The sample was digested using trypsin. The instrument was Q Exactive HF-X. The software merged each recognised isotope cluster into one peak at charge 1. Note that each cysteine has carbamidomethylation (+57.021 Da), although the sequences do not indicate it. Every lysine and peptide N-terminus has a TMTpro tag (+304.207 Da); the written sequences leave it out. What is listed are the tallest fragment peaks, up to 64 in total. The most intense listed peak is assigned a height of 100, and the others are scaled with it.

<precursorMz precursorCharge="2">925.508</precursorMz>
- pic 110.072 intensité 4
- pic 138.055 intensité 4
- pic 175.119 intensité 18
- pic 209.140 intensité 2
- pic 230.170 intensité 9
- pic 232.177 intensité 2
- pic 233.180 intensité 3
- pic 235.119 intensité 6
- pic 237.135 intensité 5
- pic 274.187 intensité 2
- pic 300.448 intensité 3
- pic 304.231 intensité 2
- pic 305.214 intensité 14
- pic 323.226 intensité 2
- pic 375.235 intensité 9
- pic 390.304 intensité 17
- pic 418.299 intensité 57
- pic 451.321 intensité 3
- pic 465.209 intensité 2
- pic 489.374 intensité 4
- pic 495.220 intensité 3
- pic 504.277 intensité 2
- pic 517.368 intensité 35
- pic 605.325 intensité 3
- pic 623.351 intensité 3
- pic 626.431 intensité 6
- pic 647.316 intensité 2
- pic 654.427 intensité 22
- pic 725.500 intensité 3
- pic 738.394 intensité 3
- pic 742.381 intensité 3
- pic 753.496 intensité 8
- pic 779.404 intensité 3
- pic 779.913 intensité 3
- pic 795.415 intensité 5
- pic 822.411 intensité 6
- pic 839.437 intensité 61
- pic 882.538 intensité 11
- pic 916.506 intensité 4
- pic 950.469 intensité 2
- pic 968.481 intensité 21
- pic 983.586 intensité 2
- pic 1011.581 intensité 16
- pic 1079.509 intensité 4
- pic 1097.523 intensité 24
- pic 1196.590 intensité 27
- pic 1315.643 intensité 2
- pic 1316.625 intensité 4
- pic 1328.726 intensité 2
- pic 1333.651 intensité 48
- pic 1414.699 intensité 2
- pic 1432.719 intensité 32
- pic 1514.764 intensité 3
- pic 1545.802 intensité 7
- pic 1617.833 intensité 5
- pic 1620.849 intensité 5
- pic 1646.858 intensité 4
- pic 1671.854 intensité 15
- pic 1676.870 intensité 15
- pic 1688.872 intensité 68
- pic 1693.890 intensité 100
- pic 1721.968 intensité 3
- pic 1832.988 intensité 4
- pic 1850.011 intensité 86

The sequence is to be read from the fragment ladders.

The 2+ precursor ion, m/z 925.508, has neutral mass 1849.001 Da.

y series, reading in from the C-terminus, initial value water plus a proton (19.018):
y1 175.119: +156.101 = R
y2 274.187: +99.068 = V
y3 375.235: +101.048 = T
y4 504.277: +129.042 = E
y5 605.325: +101.048 = T
y6 742.381: +137.056 = H
y7 839.437: +97.056 = P
y8 968.481: +129.044 = E
y9 1097.523: +129.042 = E
y10 1196.590: +99.067 = V
y11 1333.651: +137.061 = H
y12 1432.719: +99.068 = V
Delta mass, final y ion to intact peptide (MH+): 417.29 = L/I with the terminal +304.21

b fragments, read from the N-terminus, starting with one proton (1.007):
b1 418.299: +417.292 = L/I with the terminal +304.21
b2 517.368: +99.069 = V
b3 654.427: +137.059 = H
b4 753.496: +99.069 = V
b5 882.538: +129.042 = E
b6 1011.581: +129.043 = E

The sequence assigned to this spectrum is LVHVEEPHTETVR, and its computed mass is 1849.002 Da. The steps do not tell L from I, so the letters chosen there are not shown by the ladders.

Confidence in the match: confident, 99%
Explained peaks: immonium H at 110.072; y_1 at 175.119; internal VH-28 at 209.140; internal PH at 235.119; internal VH at 237.135; y_2 at 274.187; intact tag at 305.214; y_3 at 375.235; a_1 at 390.304; b_1 at 418.299; internal EPHT at 465.209; a_2 at 489.374; internal HVEE at 495.220; y_4 at 504.277; b_2 at 517.368; y_5 at 605.325; b_8(2+) at 623.351; a_3 at 626.431; b_3 at 654.427; a_4 at 725.500; b_10(2+) at 738.394; y_6 at 742.381; b_4 at 753.496; b_11-18(2+) at 779.913; y_7-17 at 822.411; y_7 at 839.437; b_5 at 882.538; prec-18(2+) at 916.506; y_8-18 at 950.469; y_8 at 968.481; a_6 at 983.586; b_6 at 1011.581; y_9-18 at 1079.509; y_9 at 1097.523; y_10 at 1196.590; y_11-18 at 1315.643; y_11-17 at 1316.625; b_9-18 at 1328.726; y_11 at 1333.651; y_12-18 at 1414.699; y_12 at 1432.719; prec at 1850.011